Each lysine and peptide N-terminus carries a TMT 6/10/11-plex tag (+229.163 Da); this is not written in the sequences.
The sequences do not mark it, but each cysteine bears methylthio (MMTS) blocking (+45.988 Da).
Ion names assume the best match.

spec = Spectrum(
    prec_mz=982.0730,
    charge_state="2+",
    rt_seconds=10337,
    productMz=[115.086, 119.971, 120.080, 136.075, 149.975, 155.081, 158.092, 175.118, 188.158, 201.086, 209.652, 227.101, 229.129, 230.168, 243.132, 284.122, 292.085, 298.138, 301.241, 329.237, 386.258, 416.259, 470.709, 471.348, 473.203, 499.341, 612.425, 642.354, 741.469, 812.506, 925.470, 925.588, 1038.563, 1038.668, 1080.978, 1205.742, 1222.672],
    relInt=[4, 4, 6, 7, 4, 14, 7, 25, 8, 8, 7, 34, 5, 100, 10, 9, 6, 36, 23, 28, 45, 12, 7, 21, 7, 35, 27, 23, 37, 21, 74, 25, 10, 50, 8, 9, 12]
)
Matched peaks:
PG internal	155.08
y1-NH3	158.09
y1	175.12
EA internal	201.09
Q(deam)P internal	227.10
y2-NH3	229.13
whole tag	230.17
LE internal	243.13
PGQ(deam) internal	284.12
PEA internal	298.14
a1	301.24
b1	329.24
b2	386.26
y4	416.26
a3	471.35
b3	499.34
b4	612.43
y6	642.35
b5	741.47
b6	812.51
y9	925.47
b7	925.59
b8	1038.67
y12	1222.67
Candidate sequences:
- VGLLEALLPGQ(deam)PEAVAR	good, 95%
Elemental formula: C86[13C]4H152N21[15N]O26; Calculated mass: 1962.1353 Da; Precursor error: -1.9 ppm; Stretches of unproven order: P9-Q11, P12-E13, A14-A16

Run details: Species in the dataset: Mus musculus and Rattus norvegicus. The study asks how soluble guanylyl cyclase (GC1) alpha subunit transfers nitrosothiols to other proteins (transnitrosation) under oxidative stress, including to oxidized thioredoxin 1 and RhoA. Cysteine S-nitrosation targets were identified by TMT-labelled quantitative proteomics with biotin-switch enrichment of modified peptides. Digestion was done with trypsin. Instrument used: Q Exactive HF.